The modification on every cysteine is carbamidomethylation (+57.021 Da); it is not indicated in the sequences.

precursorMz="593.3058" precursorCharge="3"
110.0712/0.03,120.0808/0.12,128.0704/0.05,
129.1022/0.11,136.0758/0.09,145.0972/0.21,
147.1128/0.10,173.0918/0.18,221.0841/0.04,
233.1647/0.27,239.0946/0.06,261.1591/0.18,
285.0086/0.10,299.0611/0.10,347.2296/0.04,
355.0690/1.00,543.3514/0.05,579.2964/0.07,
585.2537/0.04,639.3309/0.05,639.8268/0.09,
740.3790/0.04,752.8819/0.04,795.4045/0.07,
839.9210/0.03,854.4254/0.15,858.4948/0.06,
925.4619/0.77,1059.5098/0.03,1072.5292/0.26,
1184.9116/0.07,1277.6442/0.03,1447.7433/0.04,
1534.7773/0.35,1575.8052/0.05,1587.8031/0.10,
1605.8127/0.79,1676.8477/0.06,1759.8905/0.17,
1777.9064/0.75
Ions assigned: {"y1": 147.1128, "y3": 347.2296, "y5": 543.3514, "y11": 1277.6442, "y11++": 639.3309, "y13": 1447.7433, "y14": 1534.7773, "y15": 1605.8127, "y16": 1676.8477, "b2": 173.0918, "y1-H2O": 129.1022, "y15-H2O": 1587.8031, "a2": 145.0972, "parent": 1777.9064, "imm H": 110.0712, "imm Y": 136.0758}
Interpretation: TAASGIPYHSEVPVSLK and a sodium ion in place of a proton (+21.982 Da), position not fixed by the fragments
Estimated probability: 0.90
Species: Homo sapiens; Precursor neutral mass: 1776.896 Da

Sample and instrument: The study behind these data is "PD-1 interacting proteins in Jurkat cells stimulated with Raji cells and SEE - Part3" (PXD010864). The biological source of the sample is Homo sapiens. Experimental condition: strain: Jurkat T cells with Raji B cells; material: cell lysate; extract: Strep-Tactin affinity purification of PD-1 complexes. The peptides result from digestion with trypsin. What were the spectra measured on? Orbitrap Fusion Lumos. The software merged each recognised isotope cluster into one peak at charge 1.